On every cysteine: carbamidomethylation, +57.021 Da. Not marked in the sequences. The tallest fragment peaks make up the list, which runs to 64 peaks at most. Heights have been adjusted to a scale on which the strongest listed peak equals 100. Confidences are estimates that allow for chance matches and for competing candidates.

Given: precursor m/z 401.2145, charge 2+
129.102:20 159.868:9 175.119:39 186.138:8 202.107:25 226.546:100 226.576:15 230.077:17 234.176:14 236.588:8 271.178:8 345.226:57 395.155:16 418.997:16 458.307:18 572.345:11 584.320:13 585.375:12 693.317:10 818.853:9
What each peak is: 175.12 y1 +R | 345.23 y3 +GI | 458.31 y4 +I | 572.35 y5 +N | 230.08 b2 +DN | 271.18 y2-NH3
Putative IDs:
- DNNIGIR (confidence 0.98)
Calculated monoisotopic mass: 800.4141 Da
Share of listed intensity explained: 36%
Cleavages seen: 4 of 6
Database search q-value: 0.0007
From protein: Uncharacterized protein (CBS1_04960, A0ABX5QRW9)
Precursor neutral mass: 800.414 Da
Order taken from the database: D1-N2, G5-I6

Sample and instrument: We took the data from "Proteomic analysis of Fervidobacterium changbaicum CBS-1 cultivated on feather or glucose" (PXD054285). Material from Fervidobacterium changbaicum was analysed. Experimental condition: strain: CBS-1; genome: CP026721. Protease: trypsin. Instrument | Orbitrap Exploris 480.